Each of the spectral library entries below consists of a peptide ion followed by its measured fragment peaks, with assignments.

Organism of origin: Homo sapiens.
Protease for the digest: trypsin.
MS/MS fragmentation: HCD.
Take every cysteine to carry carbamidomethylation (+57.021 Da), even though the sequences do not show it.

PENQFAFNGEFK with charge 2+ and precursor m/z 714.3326
• 120.081=23 <immonium F>
• 129.102=22 <y1-H2O>
• 130.086=10 <y1-NH3>
• 132.077=4
• 147.113=20 <y1>
• 157.133=3
• 185.128=3
• 199.090=3
• 199.108=83 <a2>
• 211.118=7
• 226.083=12
• 226.118=3
• 227.102=86 <b2>
• 228.145=3
• 243.109=15 <internal NQ>
• 244.129=4
• 262.119=3 <internal FN>
• 276.169=7 <y2-H2O>
• 294.181=54 <y2>
• 301.112=4 <internal NGE>
• 341.145=45 <b3>
• 354.140=3
• 358.172=25
• 373.709=8
• 390.175=10 <internal NQF>
• 423.221=3 <y3>
• 431.153=3
• 431.220=3
• 432.253=7
• 435.148=3
• 441.207=8 <a4>
• 451.191=3 <b4-H2O>
• 452.173=10 <b4-NH3>
• 461.215=3 <internal NQFA>
• 469.203=38 <b4>
• 472.267=3
• 480.244=31 <y4>
• 487.764=7
• 501.207=4
• 502.191=8
• 519.215=3 <internal ENQF>
• 559.249=3
• 571.248=9
• 577.259=7 <y5-NH3>
• 582.214=3
• 583.764=4
• 588.276=14 <a5>
• 594.288=35 <y5>
• 599.244=10 <b5-NH3>
• 609.790=3
• 616.270=17 <b5>
• 618.320=26
• 653.253=3
• 659.316=3 <a6>
• 666.296=3
• 670.274=8
• 671.293=3
• 684.336=9
• 687.303=11 <b6>
• 688.294=4
• 696.321=3
• 696.808=6
• 705.327=8 <precursor-H2O^2>
• 705.823=24 <precursor-NH3^2>
• 709.031=3
• 709.352=9
• 724.330=6 <y6-NH3>
• 730.367=4
• 741.231=3
• 741.357=64 <y6>
• 746.408=10
• 795.364=4 <y7-NH3>
• 812.393=100 <y7>
• 836.395=4
• 836.915=3
• 854.447=10
• 861.442=17
• 925.484=4
• 958.468=3
• 959.463=83 <y8>
• 974.519=3
• 1054.530=3
• 1069.505=4 <y9-H2O>
• 1070.485=22 <y9-NH3>
• 1087.526=21 <y9>
• 1088.513=9
• 1089.514=10
• 1117.453=4 <b10-NH3>
• 1134.482=4 <b10>
• 1167.497=3
• 1168.520=3
• 1169.556=18
• 1184.530=18 <y10-NH3>
• 1201.560=77 <y10>
• 1282.642=3
• 1313.568=9 <y11-NH3>
• 1314.588=3
• 1330.605=29 <y11>
• 1341.569=18
• 1397.650=7
Certainty: confident